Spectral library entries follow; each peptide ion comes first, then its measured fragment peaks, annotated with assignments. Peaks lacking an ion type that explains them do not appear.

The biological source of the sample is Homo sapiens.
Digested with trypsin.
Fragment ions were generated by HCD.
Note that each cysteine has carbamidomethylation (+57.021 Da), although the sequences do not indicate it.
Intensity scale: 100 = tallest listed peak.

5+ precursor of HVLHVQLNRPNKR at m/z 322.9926
101.07 (I=18) <immonium Q>
110.07 (I=100) <immonium H>
175.12 (I=64) <y_1>
209.14 (I=14) <a_2>
237.14 (I=24) <b_2>
244.14 (I=26) <b_4(2+)>
293.68 (I=14) <b_5(2+)>
303.21 (I=12) <y_2>
319.59 (I=49) <p-NH3(5+)>
319.79 (I=65) <p-NH3(5+) iso1>
319.99 (I=23) <p-NH3(5+) iso2>
320.19 (I=16) <p-NH3(5+) iso3>
332.21 (I=22) <b_3-H2O>
335.71 (I=20) <y_5(2+)>
350.22 (I=29) <b_3>
357.71 (I=57) <b_6(2+)>
366.55 (I=19) <b_9(3+)>
384.22 (I=22) <y_6-NH3(2+)>
392.73 (I=71) <y_6(2+)>
449.27 (I=30) <y_7(2+)>
459.28 (I=12) <a_4>
487.28 (I=37) <b_4>
504.79 (I=22) <y_8-NH3(2+)>
513.30 (I=19) <y_8(2+)>
514.31 (I=20) <y_4>
586.34 (I=19) <b_5>
Reliability: very strong